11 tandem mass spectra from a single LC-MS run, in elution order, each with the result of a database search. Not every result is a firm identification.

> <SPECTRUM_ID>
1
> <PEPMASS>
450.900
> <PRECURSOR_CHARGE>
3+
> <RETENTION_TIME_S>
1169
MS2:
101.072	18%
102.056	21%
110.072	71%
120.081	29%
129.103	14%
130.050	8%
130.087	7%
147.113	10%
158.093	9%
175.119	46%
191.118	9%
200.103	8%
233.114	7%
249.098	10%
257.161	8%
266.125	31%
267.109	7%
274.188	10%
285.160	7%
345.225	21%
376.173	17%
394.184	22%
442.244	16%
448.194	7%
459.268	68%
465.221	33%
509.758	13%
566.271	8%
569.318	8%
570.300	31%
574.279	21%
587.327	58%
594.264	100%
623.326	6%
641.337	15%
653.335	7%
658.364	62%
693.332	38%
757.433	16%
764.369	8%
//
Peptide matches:
* HQQAEVAQNAVR (99%)
Modifications: none; Elemental formula: C55H91N21O19; Explained intensity: 84%; Bond coverage: 10 of 11; Protein: Junction plakoglobin a (JUP, A0A671TTF4); Stretches of unproven order: H1-Q2
Peak assignments:
101.072 → immonium Q
102.056 → immonium E
110.072 → immonium H
158.093 → y1-NH3
175.119 → y1
200.103 → int. QA
233.114 → b4^2
249.098 → b2-NH3
257.161 → y2-NH3
266.125 → b2
274.188 → y2
345.225 → y3
376.173 → b3-H2O
394.184 → b3
442.244 → y4-NH3
448.194 → b4-NH3
459.268 → y4
465.221 → b4
566.271 → a5
570.300 → y5-NH3
587.327 → y5
594.264 → b5
641.337 → y6-NH3
658.364 → y6
693.332 → b6
757.433 → y7
764.369 → b7

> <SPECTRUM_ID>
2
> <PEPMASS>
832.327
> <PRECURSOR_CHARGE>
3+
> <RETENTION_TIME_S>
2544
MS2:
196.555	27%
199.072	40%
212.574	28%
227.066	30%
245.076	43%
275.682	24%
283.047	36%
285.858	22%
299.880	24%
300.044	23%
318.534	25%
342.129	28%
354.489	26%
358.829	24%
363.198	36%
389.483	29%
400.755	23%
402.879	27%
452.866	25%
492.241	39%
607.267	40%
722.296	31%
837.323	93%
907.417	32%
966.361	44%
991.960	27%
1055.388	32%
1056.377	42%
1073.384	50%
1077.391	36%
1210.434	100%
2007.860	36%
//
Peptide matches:
* EDDPEDKDEIVDEEDDDESTR (90%)
Modifications: none; Elemental formula: C97H147N25O52; Explained intensity: 53%; Bond coverage: 9 of 20; Stretches of unproven order: E1-D2, D3-E9, I10-V11, D12-E13, S19-R21
Peak assignments:
227.066 → b2-H2O
245.076 → b2
342.129 → int. DPE
363.198 → y3
492.241 → y4
607.267 → y5
722.296 → y6
837.323 → y7
966.361 → y8
1055.388 → b9-H2O
1073.384 → b9
1077.391 → y9-H2O
1210.434 → y10

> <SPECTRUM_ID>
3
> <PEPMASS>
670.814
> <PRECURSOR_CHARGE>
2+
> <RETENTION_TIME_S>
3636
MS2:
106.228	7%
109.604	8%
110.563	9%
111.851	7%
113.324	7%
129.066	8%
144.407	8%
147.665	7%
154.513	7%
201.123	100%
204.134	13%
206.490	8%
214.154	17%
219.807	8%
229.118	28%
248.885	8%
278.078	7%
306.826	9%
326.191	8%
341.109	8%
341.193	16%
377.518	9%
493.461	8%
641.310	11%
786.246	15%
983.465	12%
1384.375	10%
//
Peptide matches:
* DIEDNLNWHGK (99%)
Modifications: none; Elemental formula: C58H85N17O20; Explained intensity: 50%; Bond coverage: 5 of 10; Protein: Transketolase (TKTL2, A0A671USA3); Stretches of unproven order: D1-I2, D4-L6, N7-W8, G10-K11
Peak assignments:
201.123 → a2
204.134 → y2
229.118 → b2
341.193 → y3
641.310 → y5
983.465 → y8

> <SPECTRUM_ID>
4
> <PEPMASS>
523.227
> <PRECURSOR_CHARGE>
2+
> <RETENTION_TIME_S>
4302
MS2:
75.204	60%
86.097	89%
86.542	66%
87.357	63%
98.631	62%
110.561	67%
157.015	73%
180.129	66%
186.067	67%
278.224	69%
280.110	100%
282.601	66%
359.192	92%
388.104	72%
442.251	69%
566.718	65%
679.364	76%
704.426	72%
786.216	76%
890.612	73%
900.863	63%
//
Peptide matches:
* C(+57.02)FFMTPDK (60%)
Peak assignments:
280.110 → a2
359.192 → y3

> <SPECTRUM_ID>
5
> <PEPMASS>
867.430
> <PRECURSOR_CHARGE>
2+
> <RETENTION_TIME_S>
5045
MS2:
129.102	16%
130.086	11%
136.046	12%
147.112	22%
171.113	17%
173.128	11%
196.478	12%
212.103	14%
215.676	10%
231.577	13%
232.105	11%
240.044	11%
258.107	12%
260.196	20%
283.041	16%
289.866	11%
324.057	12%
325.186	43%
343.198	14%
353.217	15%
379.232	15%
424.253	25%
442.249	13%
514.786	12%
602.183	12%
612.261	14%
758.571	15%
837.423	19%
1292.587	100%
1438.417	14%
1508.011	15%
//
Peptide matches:
* LGATVPDQDGVC(+57.02)QFVK (90%)
Modifications: carbamidomethylation on C12; Elemental formula: C75H120N20O25S; Explained intensity: 50%; Bond coverage: 5 of 15; Protein: Dolichyl-diphosphooligosaccharide--protein glycosyltransferase subunit 2 (RPN2, A0A671Z421); Stretches of unproven order: L1-G2, A3-T4, P6-D9, G10-V15
Peak assignments:
129.102 → y1-H2O
130.086 → y1-NH3
147.112 → y1
171.113 → b2
325.186 → b4-H2O
343.198 → b4
424.253 → b5-H2O
612.261 → int. PDQDGV
837.423 → y7
1292.587 → y11

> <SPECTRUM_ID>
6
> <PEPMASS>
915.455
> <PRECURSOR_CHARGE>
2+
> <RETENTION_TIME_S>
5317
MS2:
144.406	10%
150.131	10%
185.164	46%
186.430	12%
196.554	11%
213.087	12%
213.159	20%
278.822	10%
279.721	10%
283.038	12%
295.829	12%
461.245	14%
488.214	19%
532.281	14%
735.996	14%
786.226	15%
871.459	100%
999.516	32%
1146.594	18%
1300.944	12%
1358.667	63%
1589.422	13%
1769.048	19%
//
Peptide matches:
* VIGSDPDFQPELAAAGSR (90%)
Modifications: none; Elemental formula: C79H124N22O28; Explained intensity: 68%; Bond coverage: 7 of 17; Protein: Thioredoxin-like 1 (TXNL1, A0A671V7N9); Stretches of unproven order: V1-I2, G3-D5, P6-D7, P10-L12, A14-R18
Peak assignments:
185.164 → a2
213.087 → int. DP
213.159 → b2
461.245 → y5
488.214 → int. PDFQ
532.281 → y6
871.459 → y9
999.516 → y10
1146.594 → y11
1358.667 → y13

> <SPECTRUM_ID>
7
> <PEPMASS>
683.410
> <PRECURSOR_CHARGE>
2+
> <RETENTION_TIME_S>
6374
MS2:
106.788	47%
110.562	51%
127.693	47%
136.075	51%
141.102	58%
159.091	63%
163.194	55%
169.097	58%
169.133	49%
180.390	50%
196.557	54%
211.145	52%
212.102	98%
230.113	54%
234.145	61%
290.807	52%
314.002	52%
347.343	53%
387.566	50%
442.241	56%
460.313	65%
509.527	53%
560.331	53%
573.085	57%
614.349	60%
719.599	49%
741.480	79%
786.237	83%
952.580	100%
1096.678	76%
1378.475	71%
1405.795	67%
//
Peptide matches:
* QTALPNPALILSK (90%)
Modifications: none; Elemental formula: C62H108N16O18; Explained intensity: 24%; Bond coverage: 5 of 12; Protein: NADH dehydrogenase [ubiquinone] 1 beta subcomplex subunit 10 (NDUFB10, A0A0F6MWZ7); Stretches of unproven order: Q1-T2, A3-L4, P5-N6, P7-L9, S12-K13
Peak assignments:
212.102 → b2-H2O
230.113 → b2
234.145 → y2
460.313 → y4
741.480 → y7
952.580 → y9

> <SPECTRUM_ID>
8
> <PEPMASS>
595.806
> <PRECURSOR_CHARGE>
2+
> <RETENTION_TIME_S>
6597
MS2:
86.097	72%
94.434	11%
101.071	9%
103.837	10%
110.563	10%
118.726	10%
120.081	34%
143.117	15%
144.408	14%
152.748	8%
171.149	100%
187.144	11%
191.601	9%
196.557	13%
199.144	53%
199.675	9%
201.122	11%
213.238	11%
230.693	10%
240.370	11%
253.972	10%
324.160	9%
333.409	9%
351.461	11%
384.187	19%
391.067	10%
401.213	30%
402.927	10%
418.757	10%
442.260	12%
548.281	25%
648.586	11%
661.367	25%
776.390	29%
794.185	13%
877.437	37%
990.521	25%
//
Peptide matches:
* EAIESWINTK (90%)
Modifications: none; Elemental formula: C53H83N13O18; Explained intensity: 22%; Bond coverage: 3 of 9; Protein: WD repeat, SAM and U-box domain-containing protein 1 (WDSUB1, A0A671XYX0); Stretches of unproven order: E1-A2, E4-S5, W6-K10
Peak assignments:
86.097 → immonium L/I
661.367 → y5
877.437 → y7
990.521 → y8

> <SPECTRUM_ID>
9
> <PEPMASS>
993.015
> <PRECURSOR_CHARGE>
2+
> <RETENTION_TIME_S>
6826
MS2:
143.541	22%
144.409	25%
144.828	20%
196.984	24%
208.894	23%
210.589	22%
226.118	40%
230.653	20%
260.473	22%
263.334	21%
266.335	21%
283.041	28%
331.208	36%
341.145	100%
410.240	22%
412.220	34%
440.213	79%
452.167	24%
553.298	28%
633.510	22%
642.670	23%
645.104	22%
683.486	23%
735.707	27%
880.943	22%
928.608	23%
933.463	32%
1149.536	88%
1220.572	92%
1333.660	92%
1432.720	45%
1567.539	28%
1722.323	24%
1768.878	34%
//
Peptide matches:
* VLPQDVLASESGELSEVGR (90%)
Modifications: none; Elemental formula: C84H141N23O32; Explained intensity: 49%; Bond coverage: 6 of 18; Protein: GCN1 activator of EIF2AK4 (GCN1, A0A671VTA2); Stretches of unproven order: V1-D5, S9-E10, S11-E16, V17-R19
Peak assignments:
331.208 → y3
341.145 → int. PQD
440.213 → int. PQDV
553.298 → b5
933.463 → y9
1149.536 → y11
1220.572 → y12
1333.660 → y13
1432.720 → y14

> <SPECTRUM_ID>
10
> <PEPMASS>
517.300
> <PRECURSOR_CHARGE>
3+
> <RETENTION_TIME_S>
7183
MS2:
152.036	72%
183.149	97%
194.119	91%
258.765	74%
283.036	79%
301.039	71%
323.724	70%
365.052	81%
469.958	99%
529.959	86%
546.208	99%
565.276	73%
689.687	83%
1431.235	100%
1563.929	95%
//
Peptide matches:
* KLFRVEVLFNER (60%)
Peak assignments:
565.276 → y4

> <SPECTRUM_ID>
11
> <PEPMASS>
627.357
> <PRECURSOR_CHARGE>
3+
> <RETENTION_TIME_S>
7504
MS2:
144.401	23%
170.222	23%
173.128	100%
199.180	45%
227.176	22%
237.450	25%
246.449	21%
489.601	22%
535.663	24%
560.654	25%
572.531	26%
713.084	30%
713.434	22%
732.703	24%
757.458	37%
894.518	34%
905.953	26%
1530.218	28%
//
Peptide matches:
* LLSSLGGSSLAHGLLGELR (60%)
Peak assignments:
199.180 → a2
227.176 → b2
757.458 → y7
894.518 → y8

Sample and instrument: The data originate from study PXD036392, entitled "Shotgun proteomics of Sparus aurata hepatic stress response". This one is from Sparus aurata. Sample conditions: material: liver; trial: net handling; time: 45 days. Proteins were digested with trypsin. These spectra were measured on Q Exactive.